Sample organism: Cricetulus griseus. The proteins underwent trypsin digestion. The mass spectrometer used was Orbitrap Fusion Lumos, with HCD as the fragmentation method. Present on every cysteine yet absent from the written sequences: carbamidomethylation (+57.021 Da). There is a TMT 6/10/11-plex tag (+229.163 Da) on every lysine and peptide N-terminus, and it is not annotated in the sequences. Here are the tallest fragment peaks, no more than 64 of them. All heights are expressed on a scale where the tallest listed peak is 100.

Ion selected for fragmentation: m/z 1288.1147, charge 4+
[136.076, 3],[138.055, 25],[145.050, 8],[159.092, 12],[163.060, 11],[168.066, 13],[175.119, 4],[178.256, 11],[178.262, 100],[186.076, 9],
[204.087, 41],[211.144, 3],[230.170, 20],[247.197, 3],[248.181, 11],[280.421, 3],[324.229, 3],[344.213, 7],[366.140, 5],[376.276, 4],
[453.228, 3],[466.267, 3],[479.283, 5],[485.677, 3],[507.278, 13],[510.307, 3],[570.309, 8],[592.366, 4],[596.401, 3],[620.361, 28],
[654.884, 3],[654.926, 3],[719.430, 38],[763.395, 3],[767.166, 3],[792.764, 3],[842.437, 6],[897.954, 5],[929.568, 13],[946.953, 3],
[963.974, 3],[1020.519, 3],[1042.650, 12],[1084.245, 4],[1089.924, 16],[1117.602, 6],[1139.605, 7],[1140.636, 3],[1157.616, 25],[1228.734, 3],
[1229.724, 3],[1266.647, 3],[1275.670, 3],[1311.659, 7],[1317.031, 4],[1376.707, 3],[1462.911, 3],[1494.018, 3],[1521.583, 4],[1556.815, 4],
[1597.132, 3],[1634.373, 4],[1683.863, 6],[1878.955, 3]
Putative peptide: NYIVPILWLNETGTIGDEKAEMFR, glycosylated (about 1882 Da of glycan, composition uncertain)
Conf.: 0.90
Precursor neutral mass: 5148.430 Da
Ions assigned: 136.076: Imm-Y, 138.055: ox HexNAc fragment, 159.092: Imm-W, 168.066: ox HexNAc-2H2O, 175.119: y_1, 186.076: ox HexNAc-H2O, 204.087: ox HexNAc, 211.144: internal PI, 230.170: whole tag, 324.229: internal PIL, 344.213: b_1, 366.140: ox HexHexNAc, 453.228: y_3, 479.283: a_2, 507.278: b_2, 510.307: internal PILW, 570.309: y_7²⁺, 592.366: a_3, 620.361: b_3, 719.430: b_4, 763.395: y_11²⁺, 842.437: y_13²⁺, 897.954: y_14-H2O²⁺, 929.568: b_6, 963.974: y_15²⁺, 1020.519: y_16²⁺, 1042.650: b_7, 1089.924: Y0³⁺, 1139.605: y_7, 1157.616: Y1³⁺, 1228.734: b_8, 1266.647: y_20-NH3²⁺, 1311.659: y_9, 1634.373: Y0²⁺, 1683.863: y_13